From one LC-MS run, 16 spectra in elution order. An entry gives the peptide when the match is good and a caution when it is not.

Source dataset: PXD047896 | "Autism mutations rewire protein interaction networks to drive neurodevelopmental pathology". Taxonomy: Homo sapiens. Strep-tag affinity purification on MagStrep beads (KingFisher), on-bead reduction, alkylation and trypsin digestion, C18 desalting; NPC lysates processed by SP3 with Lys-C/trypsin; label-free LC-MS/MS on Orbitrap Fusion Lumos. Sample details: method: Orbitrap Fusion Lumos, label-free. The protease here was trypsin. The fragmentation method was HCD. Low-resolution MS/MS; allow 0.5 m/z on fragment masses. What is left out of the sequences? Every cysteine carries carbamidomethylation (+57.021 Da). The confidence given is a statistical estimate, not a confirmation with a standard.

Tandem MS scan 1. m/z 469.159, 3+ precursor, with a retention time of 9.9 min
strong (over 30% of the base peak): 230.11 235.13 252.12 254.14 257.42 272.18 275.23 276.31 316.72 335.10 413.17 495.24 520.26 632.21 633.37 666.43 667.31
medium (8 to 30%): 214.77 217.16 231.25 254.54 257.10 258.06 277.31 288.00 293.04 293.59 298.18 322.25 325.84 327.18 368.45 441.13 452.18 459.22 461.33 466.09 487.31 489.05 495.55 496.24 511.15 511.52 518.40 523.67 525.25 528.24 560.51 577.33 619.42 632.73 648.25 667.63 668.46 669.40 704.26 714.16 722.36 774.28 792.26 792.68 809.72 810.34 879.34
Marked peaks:
| m/z | ion |
|---|---|
| 235.13 | b2-17 |
| 252.12 | b2 |
| 316.72 | y4(2+) |
| 335.10 | y2 |
| 495.24 | y3 |
| 632.21 | y4 |
| 774.28 | b6 |
| 792.26 | y5 |
| 879.34 | y6 |
What it could be:
1) NHCDSCHCCR (confidence 90%)

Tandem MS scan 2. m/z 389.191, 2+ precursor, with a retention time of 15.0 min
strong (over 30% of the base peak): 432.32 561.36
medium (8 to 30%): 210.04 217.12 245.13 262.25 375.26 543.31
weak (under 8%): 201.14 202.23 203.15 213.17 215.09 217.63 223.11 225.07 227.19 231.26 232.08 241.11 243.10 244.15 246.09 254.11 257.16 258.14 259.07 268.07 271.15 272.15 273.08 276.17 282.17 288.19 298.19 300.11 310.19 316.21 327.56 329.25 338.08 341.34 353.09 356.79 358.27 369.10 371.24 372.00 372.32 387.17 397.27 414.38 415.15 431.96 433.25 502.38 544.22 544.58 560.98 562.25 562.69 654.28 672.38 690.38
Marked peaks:
| m/z | ion |
|---|---|
| 217.12 | b2 |
| 244.15 | y2-18 |
| 245.13 | y2-17 |
| 262.25 | y2 |
| 358.27 | y3-17 |
| 375.26 | y3 |
| 414.38 | y4-18 |
| 432.32 | y4 |
| 433.25 | y4 iso1 |
| 543.31 | y5-18 |
| 561.36 | y5 |
| 562.25 | y5 iso1 |
| 672.38 | y6-18 |
| 690.38 | y6 |
What it could be:
1) SEEGLSR (confidence 90%)

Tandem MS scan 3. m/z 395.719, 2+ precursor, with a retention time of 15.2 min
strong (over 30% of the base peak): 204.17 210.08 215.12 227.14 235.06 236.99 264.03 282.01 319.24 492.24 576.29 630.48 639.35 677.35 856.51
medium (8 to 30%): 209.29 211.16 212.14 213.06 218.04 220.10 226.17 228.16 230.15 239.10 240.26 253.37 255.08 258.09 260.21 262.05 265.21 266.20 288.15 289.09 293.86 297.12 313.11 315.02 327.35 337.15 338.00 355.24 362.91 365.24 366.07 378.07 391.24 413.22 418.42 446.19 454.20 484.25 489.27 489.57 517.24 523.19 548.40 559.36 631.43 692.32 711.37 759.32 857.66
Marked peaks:
| m/z | ion |
|---|---|
| 204.17 | y2 |
| 210.08 | y4(2+) |
| 215.12 | b2 |
| 319.24 | y3 |
| 355.24 | b4-18 |
| 489.27 | y5 |
| 576.29 | y6 |
| 677.35 | y7 |
What it could be:
1) ITSAVDGK (confidence 90%)

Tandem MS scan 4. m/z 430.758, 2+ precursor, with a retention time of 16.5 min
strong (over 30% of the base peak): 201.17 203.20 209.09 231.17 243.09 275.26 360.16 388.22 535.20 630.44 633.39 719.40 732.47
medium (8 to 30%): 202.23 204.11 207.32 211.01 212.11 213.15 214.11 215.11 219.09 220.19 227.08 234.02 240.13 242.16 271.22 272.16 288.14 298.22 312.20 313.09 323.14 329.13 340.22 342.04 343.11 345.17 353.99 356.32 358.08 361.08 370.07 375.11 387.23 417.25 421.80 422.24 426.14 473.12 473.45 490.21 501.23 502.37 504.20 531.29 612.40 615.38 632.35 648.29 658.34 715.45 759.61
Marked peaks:
| m/z | ion |
|---|---|
| 203.20 | a2 |
| 213.15 | b2-18 |
| 231.17 | b2 |
| 275.26 | y2 |
| 360.16 | b3 |
| 388.22 | y3 |
| 421.80 | precursor-18(2+) |
| 473.12 | b4 |
| 501.23 | y4 |
| 630.44 | y5 |
| 759.61 | y6 |
What it could be:
1) TEELLKK (confidence 90%)

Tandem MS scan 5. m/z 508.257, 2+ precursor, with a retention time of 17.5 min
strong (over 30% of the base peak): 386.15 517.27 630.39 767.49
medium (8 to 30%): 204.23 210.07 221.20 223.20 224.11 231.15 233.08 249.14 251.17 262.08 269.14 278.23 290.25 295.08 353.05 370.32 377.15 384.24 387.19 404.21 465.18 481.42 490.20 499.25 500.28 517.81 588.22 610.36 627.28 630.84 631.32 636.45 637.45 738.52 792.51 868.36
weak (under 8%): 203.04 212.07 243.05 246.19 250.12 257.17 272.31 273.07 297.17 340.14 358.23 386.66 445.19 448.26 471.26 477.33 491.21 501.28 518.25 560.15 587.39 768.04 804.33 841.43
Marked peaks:
| m/z | ion |
|---|---|
| 221.20 | a2 |
| 231.15 | b2-18 |
| 249.14 | b2 |
| 273.07 | y2-17 |
| 290.25 | y2 |
| 358.23 | a3 |
| 384.24 | y6(2+) |
| 386.15 | b3 |
| 404.21 | y3 |
| 471.26 | a4 |
| 517.27 | y4 |
| 630.39 | y5 |
| 767.49 | y6 |
| 841.43 | b7 |
What it could be:
1) [Gln->pyro-Glu]-QHHLLNDR (confidence 90%)

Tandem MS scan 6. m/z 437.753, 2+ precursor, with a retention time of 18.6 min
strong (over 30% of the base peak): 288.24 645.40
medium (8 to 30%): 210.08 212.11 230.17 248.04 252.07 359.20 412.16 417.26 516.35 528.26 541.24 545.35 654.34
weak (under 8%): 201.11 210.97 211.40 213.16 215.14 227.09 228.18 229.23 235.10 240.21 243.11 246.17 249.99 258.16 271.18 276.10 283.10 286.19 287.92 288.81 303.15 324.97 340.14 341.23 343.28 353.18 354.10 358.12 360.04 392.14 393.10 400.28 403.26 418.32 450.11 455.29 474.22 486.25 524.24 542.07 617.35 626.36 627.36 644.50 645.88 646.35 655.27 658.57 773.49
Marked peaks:
| m/z | ion |
|---|---|
| 212.11 | b2-18 |
| 230.17 | b2 |
| 271.18 | y2-17 |
| 288.24 | y2 |
| 341.23 | b3-18 |
| 359.20 | b3 |
| 360.04 | b3 iso1 |
| 403.26 | y3 |
| 455.29 | b4-17 |
| 516.35 | y4 |
| 627.36 | y5-18 |
| 645.40 | y5 |
| 773.49 | y6 |
What it could be:
1) TKELDLR (confidence 85%)

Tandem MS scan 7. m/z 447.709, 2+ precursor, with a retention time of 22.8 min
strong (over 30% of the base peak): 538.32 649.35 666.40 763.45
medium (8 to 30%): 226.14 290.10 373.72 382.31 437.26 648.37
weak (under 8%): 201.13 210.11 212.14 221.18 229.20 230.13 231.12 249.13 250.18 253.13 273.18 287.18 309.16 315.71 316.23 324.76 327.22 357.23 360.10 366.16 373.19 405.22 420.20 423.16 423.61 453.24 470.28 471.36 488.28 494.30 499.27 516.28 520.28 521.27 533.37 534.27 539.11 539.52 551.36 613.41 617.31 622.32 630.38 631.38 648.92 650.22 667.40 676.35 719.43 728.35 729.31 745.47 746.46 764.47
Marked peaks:
| m/z | ion |
|---|---|
| 201.13 | a2 |
| 290.10 | y5(2+) |
| 316.23 | b3 |
| 373.19 | b4 |
| 382.31 | y7(2+) |
| 648.37 | y6-18 |
| 649.35 | b6 |
| 650.22 | b6 iso1 |
| 666.40 | y6 |
| 667.40 | y6 iso1 |
| 745.47 | y7-18 |
| 746.46 | y7-17 |
| 763.45 | y7 |
| 764.47 | y7 iso1 |
What it could be:
1) MPSGEFAR (confidence 45%)

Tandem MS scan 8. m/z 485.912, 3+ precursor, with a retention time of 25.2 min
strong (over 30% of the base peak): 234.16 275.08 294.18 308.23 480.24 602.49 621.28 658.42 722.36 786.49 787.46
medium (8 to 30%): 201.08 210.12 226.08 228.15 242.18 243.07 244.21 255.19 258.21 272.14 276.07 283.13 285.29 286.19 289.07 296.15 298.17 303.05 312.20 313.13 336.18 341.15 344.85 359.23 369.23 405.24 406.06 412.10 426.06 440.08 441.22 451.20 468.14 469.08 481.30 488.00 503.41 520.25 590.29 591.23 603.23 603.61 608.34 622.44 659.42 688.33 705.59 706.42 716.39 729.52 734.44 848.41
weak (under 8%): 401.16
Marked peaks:
| m/z | ion |
|---|---|
| 294.18 | y2 |
| 308.23 | b3 |
| 405.24 | b4 |
| 480.24 | y4 |
| 481.30 | y4 iso1 |
| 520.25 | b5 |
| 590.29 | y5-18 |
| 608.34 | y5 |
| 621.28 | b6 |
| 622.44 | b6 iso1 |
| 716.39 | b7-18 |
| 722.36 | y6 |
| 734.44 | b7 |
| 848.41 | b8 |
What it could be:
1) LGHPDTLNQGEFK (confidence 98%)

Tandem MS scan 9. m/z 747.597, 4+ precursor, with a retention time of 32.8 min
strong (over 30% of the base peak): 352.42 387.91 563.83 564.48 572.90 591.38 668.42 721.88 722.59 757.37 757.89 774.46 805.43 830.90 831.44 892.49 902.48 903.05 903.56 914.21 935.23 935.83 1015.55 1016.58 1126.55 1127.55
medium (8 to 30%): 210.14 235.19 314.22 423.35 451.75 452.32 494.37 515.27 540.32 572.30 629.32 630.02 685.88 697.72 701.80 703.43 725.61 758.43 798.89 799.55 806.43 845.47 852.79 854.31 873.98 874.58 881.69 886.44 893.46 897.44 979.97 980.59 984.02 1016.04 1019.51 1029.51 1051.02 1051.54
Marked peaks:
| m/z | ion |
|---|---|
| 515.27 | b10(2+) or y8(2+) |
| 540.32 | y4 |
| 563.83 | y9(2+) |
| 668.42 | y5 |
| 721.88 | y12(2+) |
| 757.37 | y13(2+) |
| 774.46 | b22(3+) |
| 805.43 | y6 |
| 806.43 | y6 iso1 |
| 830.90 | y14(2+) |
| 873.98 | y23(3+) |
| 892.49 | y7 |
| 893.46 | y7 iso1 |
| 903.05 | y24(3+) |
| 935.23 | y25(3+) |
| 979.97 | y17(2+) or b19(2+) |
| 1015.55 | y18(2+) |
| 1029.51 | y8 or b10 |
| 1051.02 | y19(2+) |
| 1126.55 | y9 |
| 1127.55 | y9 iso1 |
What it could be:
1) LAPSFSFHAAGLQM[Oxidation]AGQMPHSHQYSDR (confidence 99%)

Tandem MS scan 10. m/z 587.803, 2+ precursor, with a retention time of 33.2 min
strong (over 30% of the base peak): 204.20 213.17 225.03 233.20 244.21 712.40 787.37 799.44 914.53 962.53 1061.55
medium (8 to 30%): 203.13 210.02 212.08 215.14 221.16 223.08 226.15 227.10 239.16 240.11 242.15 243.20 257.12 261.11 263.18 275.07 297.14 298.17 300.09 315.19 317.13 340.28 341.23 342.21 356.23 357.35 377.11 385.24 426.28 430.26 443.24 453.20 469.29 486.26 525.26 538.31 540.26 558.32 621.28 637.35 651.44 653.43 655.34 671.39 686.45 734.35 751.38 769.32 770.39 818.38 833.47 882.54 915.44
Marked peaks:
| m/z | ion |
|---|---|
| 233.20 | a2 |
| 243.20 | b2-18 |
| 244.21 | y2 |
| 261.11 | b2 |
| 340.28 | y3-17 |
| 469.29 | y4-17 |
| 486.26 | y4 |
| 671.39 | b6-18 |
| 712.40 | y6 |
| 799.44 | y7 |
| 818.38 | b7 |
| 914.53 | y8 |
| 915.44 | y8 iso1 |
| 1061.55 | y9 |
What it could be:
1) IFDSPEELPK (confidence 95%)

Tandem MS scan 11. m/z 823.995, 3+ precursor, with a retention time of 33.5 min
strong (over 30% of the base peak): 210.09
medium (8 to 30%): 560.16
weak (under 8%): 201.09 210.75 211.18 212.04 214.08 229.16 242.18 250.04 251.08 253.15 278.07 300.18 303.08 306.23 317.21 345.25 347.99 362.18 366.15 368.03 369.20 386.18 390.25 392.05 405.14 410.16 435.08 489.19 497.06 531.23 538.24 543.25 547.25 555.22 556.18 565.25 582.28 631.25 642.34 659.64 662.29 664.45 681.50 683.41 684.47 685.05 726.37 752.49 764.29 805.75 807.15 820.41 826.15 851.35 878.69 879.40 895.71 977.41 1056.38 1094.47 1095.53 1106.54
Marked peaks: no assignments
What it could be: unidentified

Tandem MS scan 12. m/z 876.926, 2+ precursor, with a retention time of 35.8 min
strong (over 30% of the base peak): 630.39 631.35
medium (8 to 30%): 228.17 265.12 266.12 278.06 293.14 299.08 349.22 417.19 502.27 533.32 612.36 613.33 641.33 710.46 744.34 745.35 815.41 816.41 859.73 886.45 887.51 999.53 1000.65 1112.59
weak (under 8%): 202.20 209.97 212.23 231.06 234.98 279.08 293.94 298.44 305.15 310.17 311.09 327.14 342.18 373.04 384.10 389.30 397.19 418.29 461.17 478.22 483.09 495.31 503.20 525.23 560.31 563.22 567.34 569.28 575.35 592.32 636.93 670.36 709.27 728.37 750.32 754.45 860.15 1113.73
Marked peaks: no assignments
What it could be: unassigned

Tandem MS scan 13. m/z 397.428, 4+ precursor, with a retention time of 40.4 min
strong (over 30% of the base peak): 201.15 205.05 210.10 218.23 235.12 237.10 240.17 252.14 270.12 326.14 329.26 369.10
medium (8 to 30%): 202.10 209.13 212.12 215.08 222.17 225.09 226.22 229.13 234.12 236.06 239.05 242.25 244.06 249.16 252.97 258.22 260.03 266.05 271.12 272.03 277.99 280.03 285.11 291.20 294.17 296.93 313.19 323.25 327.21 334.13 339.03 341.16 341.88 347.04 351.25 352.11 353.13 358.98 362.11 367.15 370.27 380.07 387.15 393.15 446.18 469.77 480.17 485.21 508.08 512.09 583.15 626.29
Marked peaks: no assignments
What it could be: none found

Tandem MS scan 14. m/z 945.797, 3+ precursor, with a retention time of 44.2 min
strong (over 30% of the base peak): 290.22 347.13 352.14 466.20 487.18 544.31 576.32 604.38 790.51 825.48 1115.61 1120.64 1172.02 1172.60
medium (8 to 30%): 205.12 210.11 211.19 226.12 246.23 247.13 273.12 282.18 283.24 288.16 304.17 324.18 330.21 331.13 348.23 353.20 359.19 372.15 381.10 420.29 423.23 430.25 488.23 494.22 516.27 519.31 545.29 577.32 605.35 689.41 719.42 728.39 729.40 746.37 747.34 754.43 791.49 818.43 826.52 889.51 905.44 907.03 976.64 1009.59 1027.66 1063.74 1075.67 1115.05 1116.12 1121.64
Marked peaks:
| m/z | ion |
|---|---|
| 246.23 | y2 |
| 282.18 | b3-18 |
| 359.19 | y3 |
| 466.20 | b5-18 |
| 519.31 | y4 |
| 576.32 | y5 |
| 577.32 | y5 iso1 |
| 689.41 | y6 |
| 719.42 | y14(2+) |
| 728.39 | b7-18 |
| 729.40 | b7-18 iso1 |
| 746.37 | b7 |
| 790.51 | y7 |
| 791.49 | y7 iso1 |
| 825.48 | b8-18 |
| 826.52 | b8-18 iso1 |
| 889.51 | y8 |
| 976.64 | y9 |
| 1009.59 | b10-18 |
| 1027.66 | b10 |
| 1063.74 | y10 |
| 1120.64 | y11 |
| 1121.64 | y11 iso1 |
What it could be:
1) TTPPSVYPLAPGCGDTTGSSVTLGCLVK (confidence 90%)

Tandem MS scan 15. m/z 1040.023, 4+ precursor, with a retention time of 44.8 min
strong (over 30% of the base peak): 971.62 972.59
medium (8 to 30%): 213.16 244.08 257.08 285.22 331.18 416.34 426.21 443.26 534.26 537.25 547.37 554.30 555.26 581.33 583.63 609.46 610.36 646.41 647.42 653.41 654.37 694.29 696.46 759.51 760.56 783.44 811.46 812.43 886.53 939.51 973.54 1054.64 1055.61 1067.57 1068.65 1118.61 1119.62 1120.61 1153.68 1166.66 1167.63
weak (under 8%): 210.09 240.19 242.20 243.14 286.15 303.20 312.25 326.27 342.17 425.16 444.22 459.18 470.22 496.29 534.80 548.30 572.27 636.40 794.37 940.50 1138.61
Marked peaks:
| m/z | ion |
|---|---|
| 285.22 | b2 |
| 303.20 | y2 |
| 416.34 | y3 |
| 470.22 | b8(2+) |
| 496.29 | b4 |
| 534.26 | b9(2+) |
| 547.37 | y4 |
| 548.30 | y4 iso1 |
| 609.46 | b5 or y10(2+) |
| 646.41 | y5 |
| 647.42 | y5 iso1 |
| 696.46 | b6 |
| 759.51 | y6 |
| 760.56 | y6 iso1 |
| 783.44 | a7 |
| 794.37 | b7-17 |
| 811.46 | b7 |
| 812.43 | b7 iso1 |
| 939.51 | b8 |
| 940.50 | b8 iso1 |
| 971.62 | y8 |
| 972.59 | y8 iso1 |
| 1067.57 | b9 |
| 1068.65 | b9 iso1 |
| 1118.61 | y9 |
| 1119.62 | y9 iso1 |
| 1138.61 | a10 |
| 1166.66 | b10 |
| 1167.63 | b10 iso1 |
What it could be:
1) RQPNISDQQVSALSYSDQIQQPLTNQVM[Oxidation]PDIVMLQR (confidence 90%)

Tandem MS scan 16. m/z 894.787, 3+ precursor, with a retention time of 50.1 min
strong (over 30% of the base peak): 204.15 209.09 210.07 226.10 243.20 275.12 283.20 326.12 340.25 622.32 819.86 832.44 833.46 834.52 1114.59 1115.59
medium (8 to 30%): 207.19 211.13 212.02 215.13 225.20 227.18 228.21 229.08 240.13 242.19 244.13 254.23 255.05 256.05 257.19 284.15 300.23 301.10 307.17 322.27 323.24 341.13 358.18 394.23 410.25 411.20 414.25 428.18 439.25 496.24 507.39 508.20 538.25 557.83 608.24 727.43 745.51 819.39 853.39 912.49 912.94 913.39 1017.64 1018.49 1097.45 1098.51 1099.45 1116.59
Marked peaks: no assignments
What it could be: unknown